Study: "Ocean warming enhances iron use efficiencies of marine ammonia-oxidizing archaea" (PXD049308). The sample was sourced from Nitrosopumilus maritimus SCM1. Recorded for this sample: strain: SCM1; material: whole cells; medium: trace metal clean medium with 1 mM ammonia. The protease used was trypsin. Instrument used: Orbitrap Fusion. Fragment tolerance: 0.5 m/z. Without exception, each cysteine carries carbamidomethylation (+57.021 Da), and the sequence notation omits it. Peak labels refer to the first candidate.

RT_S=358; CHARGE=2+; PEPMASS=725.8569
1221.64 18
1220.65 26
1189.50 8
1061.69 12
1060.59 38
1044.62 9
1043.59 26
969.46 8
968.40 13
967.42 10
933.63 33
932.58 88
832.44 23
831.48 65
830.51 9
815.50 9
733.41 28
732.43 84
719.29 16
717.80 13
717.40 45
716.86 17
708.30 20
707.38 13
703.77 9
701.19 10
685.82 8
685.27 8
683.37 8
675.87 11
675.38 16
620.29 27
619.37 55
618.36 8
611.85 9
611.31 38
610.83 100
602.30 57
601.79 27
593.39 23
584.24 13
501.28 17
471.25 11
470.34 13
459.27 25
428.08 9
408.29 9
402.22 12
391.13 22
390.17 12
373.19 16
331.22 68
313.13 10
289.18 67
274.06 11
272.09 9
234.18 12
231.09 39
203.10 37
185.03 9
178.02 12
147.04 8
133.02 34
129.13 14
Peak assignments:
129.13,y1-H2O
147.04,y1
203.10,a2
231.09,b2
234.18,y2
331.22,y3
373.19,b3-H2O
391.13,b3
459.27,y4
501.28,b4-H2O
602.30,b5-H2O or y5-NH3
610.83,y10(2+)
619.37,y5
620.29,b5
675.38,y11(2+)
716.86,parent-H2O(2+)
719.29,b6
732.43,y6
733.41,y6 iso1
831.48,y7
932.58,y8
933.63,y8 iso1
1043.59,y9-NH3
1044.62,y9-NH3 iso1
1060.59,y9
1061.69,y9 iso1
1220.65,y10
1221.64,y10 iso1
Best candidate: TECQTVICKPSK [0.99]
Modifications: only the fixed ones
Formula: C59H103N17O21S2
Theoretical neutral mass: 1449.6956 Da
Bond coverage: 11 of 11
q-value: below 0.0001
Species: Nitrosopumilus maritimus
Observed mass: 1449.699 Da